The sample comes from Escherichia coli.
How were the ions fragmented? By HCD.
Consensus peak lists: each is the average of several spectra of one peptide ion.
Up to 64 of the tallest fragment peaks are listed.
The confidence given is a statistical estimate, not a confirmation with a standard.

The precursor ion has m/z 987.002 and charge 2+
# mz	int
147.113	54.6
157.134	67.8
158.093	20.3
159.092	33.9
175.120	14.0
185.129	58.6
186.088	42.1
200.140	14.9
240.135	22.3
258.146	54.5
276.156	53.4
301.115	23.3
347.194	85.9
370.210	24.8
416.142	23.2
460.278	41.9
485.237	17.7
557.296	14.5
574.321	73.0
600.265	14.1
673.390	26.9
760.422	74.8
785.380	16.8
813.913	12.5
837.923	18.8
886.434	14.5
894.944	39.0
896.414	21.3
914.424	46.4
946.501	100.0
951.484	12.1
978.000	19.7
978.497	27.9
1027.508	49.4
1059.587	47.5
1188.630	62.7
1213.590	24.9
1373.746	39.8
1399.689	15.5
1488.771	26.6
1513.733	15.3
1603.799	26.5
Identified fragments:
- y1 +K, 147.11
- y2 +E, 276.16
- y3 +A, 347.19
- y4 +L, 460.28
- y5 +N, 574.32
- y6 +V, 673.39
- y7 +S, 760.42
- y8 +W, 946.50
- y9 +I, 1059.59
- y10 +E, 1188.63
- y12 +GK, 1373.75
- y13 +D, 1488.77
- y14 +D, 1603.80
- y15++ +A, 837.92
- y16++ +N, 894.94
- y17++ +L, 951.48
- b2 +AL, 185.13
- b4 +NA, 370.21
- b5 +D, 485.24
- b6 +D, 600.27
- b8 +GK, 785.38
- b9 +E, 914.42
- b10 +I, 1027.51
- b11 +W, 1213.59
- b13 +SV, 1399.69
- b14 +N, 1513.73
- b15++ +L, 813.91
- y2-H2O, 258.15
- y5-NH3, 557.30
- y16-NH3++, 886.43
- b9-H2O, 896.41
- a2, 157.13
- precursor-H2O++, 978.00
- precursor-NH3++, 978.50
- int(NA-CO), 158.09
- int(NA), 186.09
- int(NAD), 301.12
- int(NADD), 416.14
- immonium W, 159.09
Rank 1: ALNADDGKEIWSVNLAEK (99%)
Modified residues: none | Elemental formula: C86H137N23O30 | Cleavages seen: 16 of 17 | Order not fixed by the main ion series: G7-K8